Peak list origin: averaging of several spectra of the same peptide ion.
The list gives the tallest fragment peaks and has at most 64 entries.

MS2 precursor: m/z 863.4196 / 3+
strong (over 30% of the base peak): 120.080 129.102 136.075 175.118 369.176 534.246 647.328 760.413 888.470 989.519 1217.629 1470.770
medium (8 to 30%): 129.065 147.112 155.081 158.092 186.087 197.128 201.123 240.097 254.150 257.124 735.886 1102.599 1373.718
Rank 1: TGDVNVEM[Oxidation]NAAPGVDLTQLLNNMR - 0.90
Mods: oxidation on M8; Elemental formula: C106H178N32O39S2; Explained intensity: 74%; Source protein: Keratin, type I cytoskeletal 10 (KRT10, P13645); Order not shown by the fragments: T1-A11, G13-V14, N21-M23
Marked peaks: 155.081: internal PG; 158.092: y1-NH3; 175.118: y1; 186.087: internal NA; 254.150: internal PGV; 257.124: internal NAA; 369.176: internal PGVD; 534.246: y4; 647.328: y5; 735.886: y13++; 760.413: y6; 888.470: y7; 989.519: y8; 1102.599: y9; 1217.629: y10; 1373.718: y12; 1470.770: y13

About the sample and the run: Taxonomy: Homo sapiens. Method used for fragmentation: HCD.